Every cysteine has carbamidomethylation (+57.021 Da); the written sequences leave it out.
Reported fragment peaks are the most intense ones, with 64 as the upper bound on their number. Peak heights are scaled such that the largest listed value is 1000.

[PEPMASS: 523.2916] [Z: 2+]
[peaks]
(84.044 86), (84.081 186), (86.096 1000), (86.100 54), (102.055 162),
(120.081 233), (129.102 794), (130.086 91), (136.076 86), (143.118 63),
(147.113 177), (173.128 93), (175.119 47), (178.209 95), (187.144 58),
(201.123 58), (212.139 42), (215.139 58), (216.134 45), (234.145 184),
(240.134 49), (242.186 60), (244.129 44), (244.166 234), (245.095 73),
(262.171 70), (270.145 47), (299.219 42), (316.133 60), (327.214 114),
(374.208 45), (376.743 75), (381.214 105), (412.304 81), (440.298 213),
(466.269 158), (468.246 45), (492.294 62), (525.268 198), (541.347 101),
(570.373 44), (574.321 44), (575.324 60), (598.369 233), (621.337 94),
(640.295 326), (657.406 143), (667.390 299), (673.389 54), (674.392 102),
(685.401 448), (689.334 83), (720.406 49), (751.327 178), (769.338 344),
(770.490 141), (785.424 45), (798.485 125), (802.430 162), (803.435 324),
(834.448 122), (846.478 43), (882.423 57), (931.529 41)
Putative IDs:
#1 PM(ox)APLYIPK 0.99
Molecular formula: C50H80N10O12S
Precursor mass error: +0.8 ppm
Cleavages seen: 5 of 8
Measured neutral mass: 1044.569 Da
Identified fragments:
mz,ion
84.081,imm K-NH3
86.096,imm L/I
129.102,y1-H2O
130.086,y1-NH3
136.076,imm Y
147.113,y1
244.166,y2
245.095,b2
316.133,b3
374.208,PLY internal
689.334,b6

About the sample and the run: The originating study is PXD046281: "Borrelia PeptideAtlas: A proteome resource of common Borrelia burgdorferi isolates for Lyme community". Taxonomy: Borreliella burgdorferi. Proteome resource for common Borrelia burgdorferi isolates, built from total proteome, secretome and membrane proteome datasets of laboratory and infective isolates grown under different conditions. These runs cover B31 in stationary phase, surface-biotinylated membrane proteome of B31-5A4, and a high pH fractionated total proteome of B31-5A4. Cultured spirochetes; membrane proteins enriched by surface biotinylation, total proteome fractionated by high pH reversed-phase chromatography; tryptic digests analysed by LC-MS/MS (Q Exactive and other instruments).